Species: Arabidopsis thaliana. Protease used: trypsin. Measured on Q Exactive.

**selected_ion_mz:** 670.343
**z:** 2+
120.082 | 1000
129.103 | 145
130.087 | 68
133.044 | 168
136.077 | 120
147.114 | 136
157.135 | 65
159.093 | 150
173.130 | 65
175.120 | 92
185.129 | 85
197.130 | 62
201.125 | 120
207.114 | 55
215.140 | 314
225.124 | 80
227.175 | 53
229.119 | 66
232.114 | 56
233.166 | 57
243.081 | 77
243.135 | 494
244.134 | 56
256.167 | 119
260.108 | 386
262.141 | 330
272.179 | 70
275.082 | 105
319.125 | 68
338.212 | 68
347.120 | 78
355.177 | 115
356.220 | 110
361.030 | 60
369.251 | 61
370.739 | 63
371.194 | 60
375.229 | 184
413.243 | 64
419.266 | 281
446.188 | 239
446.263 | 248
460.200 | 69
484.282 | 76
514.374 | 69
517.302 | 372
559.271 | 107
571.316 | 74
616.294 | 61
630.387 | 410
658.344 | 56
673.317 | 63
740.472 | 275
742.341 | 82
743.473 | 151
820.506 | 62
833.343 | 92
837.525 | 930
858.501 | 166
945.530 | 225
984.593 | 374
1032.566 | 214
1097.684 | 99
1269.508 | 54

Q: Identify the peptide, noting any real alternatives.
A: C(cam)FSSDILAAIDK, probability 90%

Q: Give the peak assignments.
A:
147.114: y1+ +K
262.141: y2+ +D
375.229: y3+ +I
446.263: y4+ +A
517.302: y5+ +A
630.387: y6+ +L
743.473: y7+ +I
858.501: y8+ +D
945.530: y9+ +S
1032.566: y10+ +S
129.103: y1-H2O+
130.087: y1-NH3+
244.134: y2-H2O+
133.044: a1+
256.167: int. LAA
369.251: int. ILAA
371.194: int. AAID
413.243: int. DILA
120.082: Imm-F